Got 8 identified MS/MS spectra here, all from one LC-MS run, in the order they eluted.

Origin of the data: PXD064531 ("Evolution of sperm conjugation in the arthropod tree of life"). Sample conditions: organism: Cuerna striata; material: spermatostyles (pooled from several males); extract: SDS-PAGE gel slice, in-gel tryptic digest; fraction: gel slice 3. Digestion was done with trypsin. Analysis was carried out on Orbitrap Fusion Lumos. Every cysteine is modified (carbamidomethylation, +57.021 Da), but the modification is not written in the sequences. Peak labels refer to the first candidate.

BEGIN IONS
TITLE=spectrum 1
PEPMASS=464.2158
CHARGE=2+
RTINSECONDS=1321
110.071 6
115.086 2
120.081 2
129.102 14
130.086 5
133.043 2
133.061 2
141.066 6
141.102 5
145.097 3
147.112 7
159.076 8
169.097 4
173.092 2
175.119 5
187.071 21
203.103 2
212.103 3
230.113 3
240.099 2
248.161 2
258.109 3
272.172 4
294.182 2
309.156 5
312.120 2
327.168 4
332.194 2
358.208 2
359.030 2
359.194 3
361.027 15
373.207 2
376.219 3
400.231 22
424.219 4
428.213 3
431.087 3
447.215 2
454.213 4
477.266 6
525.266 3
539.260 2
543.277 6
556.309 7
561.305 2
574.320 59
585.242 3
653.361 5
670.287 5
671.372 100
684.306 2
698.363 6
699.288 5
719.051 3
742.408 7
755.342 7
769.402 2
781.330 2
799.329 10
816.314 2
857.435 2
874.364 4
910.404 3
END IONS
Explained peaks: 147.112: y1 | 294.182: y2 | 454.213: y3 | 359.194: b3 | 781.330: b6 | 129.102: y1-H2O | 130.086: y1-NH3 | 203.103: a2 | 120.081: immonium F | 133.043: immonium C(cam)
Possible identities:
  ETKDCFK [good, 85%]
  other [speculative, 15%]
Modified residues: only the fixed ones | Chemical formula: C39H62N10O14S | Matched intensity: 10% | Bond coverage: 4 of 6 | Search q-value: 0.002

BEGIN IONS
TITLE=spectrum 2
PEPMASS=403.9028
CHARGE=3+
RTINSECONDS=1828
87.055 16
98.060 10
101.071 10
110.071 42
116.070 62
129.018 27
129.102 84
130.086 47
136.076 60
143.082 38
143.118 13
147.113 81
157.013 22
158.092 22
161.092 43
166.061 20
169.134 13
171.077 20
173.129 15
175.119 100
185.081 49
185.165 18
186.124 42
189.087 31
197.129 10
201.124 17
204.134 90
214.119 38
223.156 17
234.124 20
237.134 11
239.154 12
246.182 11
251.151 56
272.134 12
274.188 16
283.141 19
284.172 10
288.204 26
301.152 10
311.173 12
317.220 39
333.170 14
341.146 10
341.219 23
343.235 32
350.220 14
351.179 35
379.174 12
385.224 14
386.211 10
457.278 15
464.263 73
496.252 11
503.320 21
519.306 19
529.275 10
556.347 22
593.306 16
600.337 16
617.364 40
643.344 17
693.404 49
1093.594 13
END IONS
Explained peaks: 147.113: y1 | 341.219: y3 | 272.134: b2 | 129.102: y1-H2O | 130.086: y1-NH3 | 351.179: b3-H2O
Possible identities:
  RDPSSVVKPPK [good, 85%]
  other [speculative, 15%]
Modified residues: none | Chemical formula: C53H92N16O16 | Matched intensity: 16% | Bond coverage: 3 of 10 | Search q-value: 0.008 | Protein match: Serine/threonine-protein phosphatase PGAM5, mitochondrial (g.17149, A0A1B6EXN2)
Probably co-isolated: LHVNPVK (2+), giving 246.182: y2 | 251.151: b2 | 343.235: y3 | 350.220: b3 | 457.278: y4 | 464.263: b4 | 556.347: y5 | 693.404: y6

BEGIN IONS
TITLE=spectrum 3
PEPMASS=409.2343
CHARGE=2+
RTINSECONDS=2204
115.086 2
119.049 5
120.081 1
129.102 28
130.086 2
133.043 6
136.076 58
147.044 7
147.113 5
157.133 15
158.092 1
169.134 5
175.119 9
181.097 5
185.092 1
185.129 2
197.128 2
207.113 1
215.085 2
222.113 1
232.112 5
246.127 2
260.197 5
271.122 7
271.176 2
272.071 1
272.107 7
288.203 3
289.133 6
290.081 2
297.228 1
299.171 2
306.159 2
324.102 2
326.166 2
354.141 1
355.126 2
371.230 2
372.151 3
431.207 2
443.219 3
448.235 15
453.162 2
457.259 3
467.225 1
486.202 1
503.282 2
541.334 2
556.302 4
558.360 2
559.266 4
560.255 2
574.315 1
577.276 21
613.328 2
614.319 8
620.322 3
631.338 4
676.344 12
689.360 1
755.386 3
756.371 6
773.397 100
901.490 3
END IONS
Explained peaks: 147.113: y1 | 260.197: y2 | 558.360: y5 | 129.102: y1-H2O | 130.086: y1-NH3 | 541.334: y5-NH3 | 133.043: a1 | 232.112: a2
Possible identities:
  CVQAVIK [good, 90%]
Modified residues: only the fixed ones | Chemical formula: C35H64N10O10S | Matched intensity: 13% | Bond coverage: 3 of 6 | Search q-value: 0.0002 | Protein match: Molybdopterin oxidoreductase domain-containing protein (g.22928, A0A1B6G8P4)
Probably co-isolated: YCKPVECIR (3+), giving 175.119: y1 | 288.203: y2 | 324.102: b2 | 448.235: y3 | 577.276: y4 | 676.344: y5 | 773.397: y6 | 901.490: y7

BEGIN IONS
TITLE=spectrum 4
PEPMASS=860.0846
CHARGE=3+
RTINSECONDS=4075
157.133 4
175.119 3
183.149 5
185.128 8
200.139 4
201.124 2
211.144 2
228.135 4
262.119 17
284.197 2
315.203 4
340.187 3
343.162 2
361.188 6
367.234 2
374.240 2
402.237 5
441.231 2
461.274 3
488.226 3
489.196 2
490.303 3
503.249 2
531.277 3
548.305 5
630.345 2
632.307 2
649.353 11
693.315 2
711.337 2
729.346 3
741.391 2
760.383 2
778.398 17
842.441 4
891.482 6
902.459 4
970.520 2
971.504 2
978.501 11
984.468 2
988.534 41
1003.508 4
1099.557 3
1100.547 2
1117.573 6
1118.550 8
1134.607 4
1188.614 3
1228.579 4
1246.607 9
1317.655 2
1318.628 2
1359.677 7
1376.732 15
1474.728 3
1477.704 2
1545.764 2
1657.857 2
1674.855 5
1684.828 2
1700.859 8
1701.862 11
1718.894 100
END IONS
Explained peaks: 374.240: y3 | 461.274: y4 | 548.305: y5 | 649.353: y6 | 778.398: y7 | 891.482: y8 | 988.534: y9 | 1117.573: y10 | 1188.614: y11 | 1477.704: y14 | 185.128: b2 | 284.197: b3 | 531.277: y5-NH3 | 760.383: y7-H2O | 970.520: y9-H2O | 971.504: y9-NH3 | 1099.557: y10-H2O | 1100.547: y10-NH3 | 367.234: b4-H2O | 984.468: b11-H2O | 157.133: a2 | 340.187: int. EPI
Possible identities:
  ALVTESEGGTGVDSSAEPIETSSNIK [good, 90%]
Modified residues: none | Chemical formula: C106H176N28O46 | Matched intensity: 31% | Bond coverage: 12 of 25 | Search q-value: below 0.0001

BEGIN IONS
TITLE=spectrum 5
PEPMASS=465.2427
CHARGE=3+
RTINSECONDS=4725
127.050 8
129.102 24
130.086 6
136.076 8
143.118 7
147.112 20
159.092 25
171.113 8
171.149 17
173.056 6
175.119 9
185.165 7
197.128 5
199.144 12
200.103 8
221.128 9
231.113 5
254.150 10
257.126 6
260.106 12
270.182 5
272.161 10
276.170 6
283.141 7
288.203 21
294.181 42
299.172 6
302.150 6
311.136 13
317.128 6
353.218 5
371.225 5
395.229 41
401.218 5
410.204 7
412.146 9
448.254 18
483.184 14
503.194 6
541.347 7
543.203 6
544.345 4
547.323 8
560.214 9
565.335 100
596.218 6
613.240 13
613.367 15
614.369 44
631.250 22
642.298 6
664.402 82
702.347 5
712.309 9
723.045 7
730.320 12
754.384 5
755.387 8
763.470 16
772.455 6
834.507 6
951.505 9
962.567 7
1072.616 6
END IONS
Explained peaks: 147.112: y1 | 294.181: y2 | 395.229: y3 | 565.335: y5 | 664.402: y6 | 763.470: y7 | 834.507: y8 | 962.567: y10 | 173.056: b2 | 560.214: b6 | 631.250: b7 | 730.320: b8 | 129.102: y1-H2O | 130.086: y1-NH3 | 276.170: y2-H2O | 448.254: y4-H2O | 547.323: y5-H2O | 1072.616: y11-H2O | 613.240: b7-H2O | 712.309: b8-H2O | 143.118: int. AV-CO | 171.113: int. AV | 171.149: int. VV-CO | 199.144: int. VV | 200.103: int. GAA | 254.150: int. VAT-H2O | 257.126: int. QGA | 260.106: int. MQ | 270.182: int. AVV | 272.161: int. VAT | 299.172: int. GAAV | 317.128: int. MQG
Possible identities:
  GDMQGAAVVVATFK [firm, 99%]
Modified residues: none | Chemical formula: C61H100N16O19S | Matched intensity: 65% | Bond coverage: 9 of 13 | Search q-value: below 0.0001

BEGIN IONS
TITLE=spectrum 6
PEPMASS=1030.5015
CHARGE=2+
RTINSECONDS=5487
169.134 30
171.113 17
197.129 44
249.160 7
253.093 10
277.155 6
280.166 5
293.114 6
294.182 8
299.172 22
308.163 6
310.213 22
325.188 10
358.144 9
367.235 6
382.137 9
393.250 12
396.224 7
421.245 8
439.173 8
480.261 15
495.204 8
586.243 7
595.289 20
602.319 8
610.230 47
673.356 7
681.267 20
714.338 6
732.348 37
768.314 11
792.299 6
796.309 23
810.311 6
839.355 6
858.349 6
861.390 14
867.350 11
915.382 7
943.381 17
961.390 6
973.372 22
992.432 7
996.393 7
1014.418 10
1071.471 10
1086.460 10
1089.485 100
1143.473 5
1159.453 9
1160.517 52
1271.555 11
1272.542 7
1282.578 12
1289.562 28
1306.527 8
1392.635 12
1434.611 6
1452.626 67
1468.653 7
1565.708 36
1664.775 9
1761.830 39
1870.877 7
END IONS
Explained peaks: 294.182: y2 | 480.261: y3 | 595.289: y4 | 732.348: y5 | 861.390: y6 | 992.432: y7 | 1089.485: y8 | 1160.517: y9 | 1289.562: y10 | 1452.626: y11 | 1565.708: y12 | 1664.775: y13 | 1761.830: y14 | 171.113: b2 | 299.172: b3 | 396.224: b4 | 277.155: y2-NH3 | 714.338: y5-H2O | 1071.471: y8-H2O | 1271.555: y10-H2O | 1272.542: y10-NH3 | 1434.611: y11-H2O | 169.134: int. PV-CO | 197.129: int. PV | 253.093: int. HD | 293.114: int. YE | 310.213: int. PVI | 325.188: int. QPV | 358.144: int. PME | 382.137: int. EHD | 439.173: int. HDW | 495.204: int. PMEH | 586.243: int. HDWF | 602.319: int. PVIYE | 610.230: int. PMEHD | 673.356: int. PVIYEA | 796.309: int. PMEHDW
Possible identities:
  GIQPVIYEAPMEHDWFK [firm, 99%]
Modified residues: none | Chemical formula: C97H138N22O26S | Matched intensity: 76% | Bond coverage: 14 of 16 | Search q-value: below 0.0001 | Protein match: Pyruvate kinase C-terminal domain-containing protein (g.25097, A0A1B6ENR2)

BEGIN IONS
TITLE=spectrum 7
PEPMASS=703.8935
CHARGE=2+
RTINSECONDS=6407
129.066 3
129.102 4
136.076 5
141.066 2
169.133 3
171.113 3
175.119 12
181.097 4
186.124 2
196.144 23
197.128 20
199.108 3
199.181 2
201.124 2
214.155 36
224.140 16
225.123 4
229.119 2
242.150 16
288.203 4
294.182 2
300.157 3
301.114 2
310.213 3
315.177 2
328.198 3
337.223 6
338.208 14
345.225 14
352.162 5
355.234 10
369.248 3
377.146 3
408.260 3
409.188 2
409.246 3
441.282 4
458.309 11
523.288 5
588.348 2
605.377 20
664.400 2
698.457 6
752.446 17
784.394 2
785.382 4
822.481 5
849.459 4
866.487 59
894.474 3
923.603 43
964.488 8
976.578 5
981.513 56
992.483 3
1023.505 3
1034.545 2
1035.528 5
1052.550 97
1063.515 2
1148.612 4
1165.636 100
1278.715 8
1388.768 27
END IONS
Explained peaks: 175.119: y1 | 288.203: y2 | 345.225: y3 | 458.309: y4 | 605.377: y5 | 752.446: y6 | 866.487: y7 | 981.513: y8 | 1052.550: y9 | 1165.636: y10 | 1278.715: y11 | 242.150: b2 | 355.234: b3 | 328.198: y3-NH3 | 441.282: y4-NH3 | 588.348: y5-NH3 | 849.459: y7-NH3 | 964.488: y8-NH3 | 1034.545: y9-H2O | 1035.528: y9-NH3 | 1148.612: y10-NH3 | 224.140: b2-H2O | 225.123: b2-NH3 | 337.223: b3-H2O | 338.208: b3-NH3 | 408.260: b4-H2O | 409.246: b4-NH3 | 523.288: b5-H2O | 784.394: b7-H2O | 785.382: b7-NH3 | 214.155: a2 | 171.113: int. LG | 300.157: int. LAD | 301.114: int. ADN | 377.146: int. DNF | 409.188: int. NFF
Possible identities:
  QLLADNFFLGLR [firm, 99%]
Modified residues: none | Chemical formula: C66H103N17O17 | Matched intensity: 75% | Bond coverage: 11 of 11 | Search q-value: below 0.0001 | Protein match: PLAT domain-containing protein (g.19233, A0A1B6GEY0)

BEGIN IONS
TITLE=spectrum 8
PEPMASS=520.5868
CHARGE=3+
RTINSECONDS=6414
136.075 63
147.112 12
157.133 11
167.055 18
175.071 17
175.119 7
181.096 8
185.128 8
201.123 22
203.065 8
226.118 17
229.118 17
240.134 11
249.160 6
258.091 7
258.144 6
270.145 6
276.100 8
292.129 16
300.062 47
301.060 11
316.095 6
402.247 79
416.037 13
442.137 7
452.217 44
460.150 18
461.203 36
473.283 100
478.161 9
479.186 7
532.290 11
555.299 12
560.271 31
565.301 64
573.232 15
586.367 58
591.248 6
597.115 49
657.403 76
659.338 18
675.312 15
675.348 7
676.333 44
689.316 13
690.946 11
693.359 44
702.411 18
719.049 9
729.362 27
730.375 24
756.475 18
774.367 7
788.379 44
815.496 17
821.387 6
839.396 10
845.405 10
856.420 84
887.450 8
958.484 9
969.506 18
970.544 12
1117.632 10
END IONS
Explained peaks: 147.112: y1 | 452.217: y4 | 565.301: y5 | 693.359: y6 | 856.420: y7 | 969.506: y8 | 203.065: b2 | 478.161: b5 | 591.248: b6 | 675.348: y6-H2O | 676.333: y6-NH3 | 839.396: y7-NH3 | 316.095: b3-H2O | 460.150: b5-H2O | 573.232: b6-H2O | 175.071: a2 | 240.134: int. GSI-H2O | 258.091: int. SMG-H2O | 258.144: int. GSI | 276.100: int. SMG | 136.075: immonium Y
Possible identities:
  DSMGSILYQLSSMK [firm, 99%]
Modified residues: none | Chemical formula: C66H110N16O23S2 | Matched intensity: 35% | Bond coverage: 8 of 13 | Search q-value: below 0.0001